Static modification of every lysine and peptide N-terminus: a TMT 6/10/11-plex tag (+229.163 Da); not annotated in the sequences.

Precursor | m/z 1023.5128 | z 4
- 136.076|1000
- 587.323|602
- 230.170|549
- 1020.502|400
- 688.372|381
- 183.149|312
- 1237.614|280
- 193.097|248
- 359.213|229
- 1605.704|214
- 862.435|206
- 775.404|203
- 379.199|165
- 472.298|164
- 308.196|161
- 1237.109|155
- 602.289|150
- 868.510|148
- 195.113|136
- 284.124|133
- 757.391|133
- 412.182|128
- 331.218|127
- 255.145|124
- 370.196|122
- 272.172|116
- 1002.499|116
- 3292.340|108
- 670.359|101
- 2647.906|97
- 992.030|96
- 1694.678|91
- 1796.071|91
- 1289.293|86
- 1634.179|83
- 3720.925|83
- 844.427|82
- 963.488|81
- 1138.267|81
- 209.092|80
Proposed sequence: ELDTSSTGYQPPIPADQVKPLNEYEEEGEGSPR - 85%
Chemical formula: C172[13C]8H278N42[15N]2O64 | Calculated mass: 4090.0061 Da | Precursor mass error: +3.9 ppm | Cleavages seen: 12 of 32 | Order taken from the database: Y9-I13, P14-K19, P20-E27, G28-S31, P32-R33
Fragment matches:
  136.076 imm. Y
  587.323 b3
  230.170 cleaved tag
  1020.502 b8
  688.372 b4
  1237.614 y20^2+ isotope
  359.213 b1
  1605.704 y14
  862.435 b6
  775.404 b5
  472.298 b2
  308.196 internal PPI
  1237.109 y20^2+
  602.289 y6
  868.510 internal PADQVK
  195.113 internal PP
  284.124 internal PAD
  757.391 b5-H2O
  412.182 internal PADQ
  331.218 a1
  255.145 y2-NH3
  272.172 y2
  1002.499 b8-H2O
  670.359 b4-H2O
  844.427 b6-H2O
  963.488 b7

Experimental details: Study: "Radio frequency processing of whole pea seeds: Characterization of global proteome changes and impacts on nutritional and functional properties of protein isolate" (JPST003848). Organism: Lathyrus oleraceus subsp. oleraceus. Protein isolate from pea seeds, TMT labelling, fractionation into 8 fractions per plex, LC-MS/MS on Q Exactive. Peptides were produced with trypsin as the protease. The peptide ions were fragmented by HCD; the mass spectrometer was Q Exactive.